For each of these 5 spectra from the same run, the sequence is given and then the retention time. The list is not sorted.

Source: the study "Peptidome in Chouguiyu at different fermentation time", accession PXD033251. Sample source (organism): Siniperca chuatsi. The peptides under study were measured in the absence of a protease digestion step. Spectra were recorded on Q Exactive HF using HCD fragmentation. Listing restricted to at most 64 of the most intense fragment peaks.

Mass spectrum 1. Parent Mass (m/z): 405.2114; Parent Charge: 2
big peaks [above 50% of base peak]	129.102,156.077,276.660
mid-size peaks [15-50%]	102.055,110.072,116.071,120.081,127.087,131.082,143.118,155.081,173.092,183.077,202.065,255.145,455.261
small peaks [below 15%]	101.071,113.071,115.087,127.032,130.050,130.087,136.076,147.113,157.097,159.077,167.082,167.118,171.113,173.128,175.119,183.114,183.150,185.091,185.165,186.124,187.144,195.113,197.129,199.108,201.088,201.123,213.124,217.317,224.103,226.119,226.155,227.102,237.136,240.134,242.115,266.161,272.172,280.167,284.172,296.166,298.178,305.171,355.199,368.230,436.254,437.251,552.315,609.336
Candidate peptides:
  EAGPSIVH - confident
Peak annotations: 156.077 -> y1 | 255.145 -> y2 | 368.230 -> y3 | 455.261 -> y4 | 552.315 -> y5 | 276.660 -> y5^2 | 609.336 -> y6 | 305.171 -> y6^2 | 201.088 -> b2 | 237.136 -> y2-H2O | 437.251 -> y4-H2O | 296.166 -> y6-H2O^2 | 183.077 -> b2-H2O | 102.055 -> a1 | 173.092 -> a2 | 127.087 -> int GP-CO | 155.081 -> int GP | 157.097 -> int PS-CO | 167.082 -> int PS-H2O | 173.128 -> int SI-CO | 183.114 -> int SI-H2O | 185.091 -> int PS | 201.123 -> int SI | 224.103 -> int GPS-H2O | 226.119 -> int AGP | 242.115 -> int GPS | 280.167 -> int PSI-H2O | 298.178 -> int PSI | 355.199 -> int GPSI | 110.072 -> imm H
RT (min): 16.7

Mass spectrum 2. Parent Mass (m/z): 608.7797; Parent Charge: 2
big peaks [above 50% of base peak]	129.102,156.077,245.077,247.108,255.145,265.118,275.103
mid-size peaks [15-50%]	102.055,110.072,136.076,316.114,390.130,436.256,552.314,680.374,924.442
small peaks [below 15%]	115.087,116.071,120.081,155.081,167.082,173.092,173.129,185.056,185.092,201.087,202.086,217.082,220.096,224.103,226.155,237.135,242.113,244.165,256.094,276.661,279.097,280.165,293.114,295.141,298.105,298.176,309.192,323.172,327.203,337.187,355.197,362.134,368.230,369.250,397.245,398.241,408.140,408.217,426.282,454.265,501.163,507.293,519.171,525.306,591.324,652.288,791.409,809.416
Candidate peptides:
  EYDEAGPSIVH - confident
Peak annotations: 156.077 -> y1 | 255.145 -> y2 | 368.230 -> y3 | 552.314 -> y5 | 276.661 -> y5^2 | 680.374 -> y7 | 809.416 -> y8 | 924.442 -> y9 | 293.114 -> b2 | 408.140 -> b3 | 237.135 -> y2-H2O | 591.324 -> y6-H2O | 791.409 -> y8-H2O | 275.103 -> b2-H2O | 390.130 -> b3-H2O | 519.171 -> b4-H2O | 102.055 -> a1 | 265.118 -> a2 | 155.081 -> int GP | 167.082 -> int PS-H2O | 173.092 -> int EA-CO | 185.092 -> int PS | 201.087 -> int EA | 217.082 -> int DE-CO | 224.103 -> int GPS-H2O | 242.113 -> int GPS | 245.077 -> int DE | 279.097 -> int YD | 280.165 -> int PSI-H2O | 298.105 -> int DEA-H2O | 298.176 -> int PSI | 316.114 -> int DEA | 355.197 -> int GPSI | 397.245 -> int PSIV | 110.072 -> imm H | 136.076 -> imm Y
RT (min): 30.4

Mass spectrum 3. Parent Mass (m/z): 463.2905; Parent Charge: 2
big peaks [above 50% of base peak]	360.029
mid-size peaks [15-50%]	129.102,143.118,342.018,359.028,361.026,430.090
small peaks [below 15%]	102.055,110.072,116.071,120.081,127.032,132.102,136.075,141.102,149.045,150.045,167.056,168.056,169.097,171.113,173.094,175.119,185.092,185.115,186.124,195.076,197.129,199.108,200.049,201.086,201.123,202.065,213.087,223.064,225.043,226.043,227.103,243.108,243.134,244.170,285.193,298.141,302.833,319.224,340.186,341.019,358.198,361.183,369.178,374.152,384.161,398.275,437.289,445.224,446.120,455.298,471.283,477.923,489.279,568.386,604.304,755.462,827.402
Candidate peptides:
  AVGKVIPEL - probable
Peak annotations: 132.102 -> y1 | 358.198 -> y3 | 471.283 -> y4 | 755.462 -> y7 | 171.113 -> b2 | 455.298 -> b5 | 568.386 -> b6 | 243.134 -> y2-H2O | 340.186 -> y3-H2O | 437.289 -> b5-H2O | 143.118 -> a2 | 102.055 -> imm E
RT (min): 40.1

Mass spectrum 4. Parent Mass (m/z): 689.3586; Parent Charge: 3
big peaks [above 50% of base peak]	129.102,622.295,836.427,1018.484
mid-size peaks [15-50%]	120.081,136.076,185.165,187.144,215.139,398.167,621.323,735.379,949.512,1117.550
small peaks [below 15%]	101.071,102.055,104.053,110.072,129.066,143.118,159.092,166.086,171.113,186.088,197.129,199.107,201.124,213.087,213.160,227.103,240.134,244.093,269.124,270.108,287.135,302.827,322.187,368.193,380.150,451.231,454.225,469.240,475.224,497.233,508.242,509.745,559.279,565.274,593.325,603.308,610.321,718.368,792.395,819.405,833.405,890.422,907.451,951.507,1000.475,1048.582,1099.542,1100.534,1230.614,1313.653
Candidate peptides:
  KSYELPDGQVITIGNERF - confident
Peak annotations: 166.086 -> y1 | 322.187 -> y2 | 451.231 -> y3 | 565.274 -> y4 | 622.295 -> y5 | 735.379 -> y6 | 368.193 -> y6^2 | 836.427 -> y7 | 949.512 -> y8 | 1048.582 -> y9 | 508.242 -> b4 | 621.323 -> b5 | 833.405 -> b7 | 890.422 -> b8 | 1018.484 -> b9 | 509.745 -> b9^2 | 1117.550 -> b10 | 559.279 -> b10^2 | 819.405 -> y7-NH3 | 199.107 -> b2-NH3 | 603.308 -> b5-H2O | 1000.475 -> b9-H2O | 1099.542 -> b10-H2O | 1100.534 -> b10-NH3 | 593.325 -> a5 | 143.118 -> int IG-CO | 171.113 -> int IG | 185.165 -> int VI-CO | 186.088 -> int GQ | 187.144 -> int IT-CO | 197.129 -> int IT-H2O | 213.087 -> int PD | 213.160 -> int VI | 215.139 -> int IT | 244.093 -> int NE | 270.108 -> int PDG | 398.167 -> int PDGQ | 497.233 -> int PDGQV | 610.321 -> int PDGQVI | 101.071 -> imm Q | 102.055 -> imm E | 120.081 -> imm F | 136.076 -> imm Y
RT (min): 61.0

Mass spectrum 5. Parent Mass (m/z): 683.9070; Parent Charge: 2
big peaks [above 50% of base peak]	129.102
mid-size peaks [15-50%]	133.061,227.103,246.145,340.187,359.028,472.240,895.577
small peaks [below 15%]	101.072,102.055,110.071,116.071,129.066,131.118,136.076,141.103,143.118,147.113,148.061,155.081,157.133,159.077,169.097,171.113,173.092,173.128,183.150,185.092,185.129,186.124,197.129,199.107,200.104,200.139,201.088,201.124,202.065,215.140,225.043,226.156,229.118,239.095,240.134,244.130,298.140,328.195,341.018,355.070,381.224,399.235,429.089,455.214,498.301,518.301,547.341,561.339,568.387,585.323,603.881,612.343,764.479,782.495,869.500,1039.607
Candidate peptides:
  GAAKAVGKVIPELN - confident
Peak annotations: 133.061 -> y1 | 246.145 -> y2 | 472.240 -> y4 | 585.323 -> y5 | 869.500 -> y8 | 1039.607 -> y10 | 129.066 -> b2 | 200.104 -> b3 | 328.195 -> b4 | 399.235 -> b5 | 498.301 -> b6 | 782.495 -> b9 | 895.577 -> b10 | 561.339 -> b12^2 | 229.118 -> y2-NH3 | 455.214 -> y4-NH3 | 381.224 -> b5-H2O | 764.479 -> b9-H2O | 101.072 -> a2 | 340.187 -> int IPE | 102.055 -> imm E
RT (min): 33.4